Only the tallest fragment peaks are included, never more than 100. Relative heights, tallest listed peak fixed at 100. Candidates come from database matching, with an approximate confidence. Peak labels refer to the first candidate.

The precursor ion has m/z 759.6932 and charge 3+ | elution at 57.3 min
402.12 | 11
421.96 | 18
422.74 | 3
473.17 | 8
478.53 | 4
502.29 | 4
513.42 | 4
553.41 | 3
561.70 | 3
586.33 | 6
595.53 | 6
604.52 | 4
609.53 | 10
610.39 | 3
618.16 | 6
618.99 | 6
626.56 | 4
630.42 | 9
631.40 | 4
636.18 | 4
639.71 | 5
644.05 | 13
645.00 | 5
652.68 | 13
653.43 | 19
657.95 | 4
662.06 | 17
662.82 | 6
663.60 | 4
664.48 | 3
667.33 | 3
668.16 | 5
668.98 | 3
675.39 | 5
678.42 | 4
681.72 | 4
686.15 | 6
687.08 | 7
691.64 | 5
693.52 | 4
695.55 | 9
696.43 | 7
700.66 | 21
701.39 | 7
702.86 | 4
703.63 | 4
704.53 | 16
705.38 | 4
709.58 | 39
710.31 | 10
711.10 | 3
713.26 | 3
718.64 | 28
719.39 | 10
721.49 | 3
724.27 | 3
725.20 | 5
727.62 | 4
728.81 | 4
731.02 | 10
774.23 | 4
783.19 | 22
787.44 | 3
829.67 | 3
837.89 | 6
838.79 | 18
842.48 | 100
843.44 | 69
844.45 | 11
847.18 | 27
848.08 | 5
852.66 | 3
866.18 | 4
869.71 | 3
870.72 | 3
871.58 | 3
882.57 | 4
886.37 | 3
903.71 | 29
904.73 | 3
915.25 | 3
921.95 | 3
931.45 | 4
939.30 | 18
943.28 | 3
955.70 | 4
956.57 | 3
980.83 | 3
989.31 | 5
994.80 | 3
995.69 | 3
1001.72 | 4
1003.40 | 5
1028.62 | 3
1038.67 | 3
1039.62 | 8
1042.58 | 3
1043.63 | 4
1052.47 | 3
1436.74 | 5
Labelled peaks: 502.29 [y4+], 630.42 [y5+ +Q], 842.48 [y7+ +PD], 421.96 [y7++], 955.70 [y8+ +L], 1042.58 [y9+ +S], 731.02 [y19+++], 402.12 [b7++], 662.06 [b12++], 718.64 [b13++ +L], 709.58 [b13-H2O++], 609.53 [b11-H2O++ or b5+], 631.40 [y5+ isotope], 843.44 [y7+ isotope]
Call: SLTM[Oxidation]C[Carbamidomethyl]GHVGFESLPDQLVDR (0.98)
Mods: oxidation on M4 and carbamidomethylation on C5; Backbone bonds with an ion: 7 of 19; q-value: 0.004; Organism: Rattus norvegicus; Residues whose order the peaks leave open: L2-H7, V8-E11, P14-D15, L17-R20

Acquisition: The analysed material came from Rattus norvegicus. Recorded for this sample: material: brain membranes; extract: affinity purified protein complexes, in-gel tryptic digest. Digestion was done with trypsin. Tandem mass spectra were obtained on LTQ Orbitrap Elite. Fragments were measured at unit resolution, so match them within 0.5 m/z.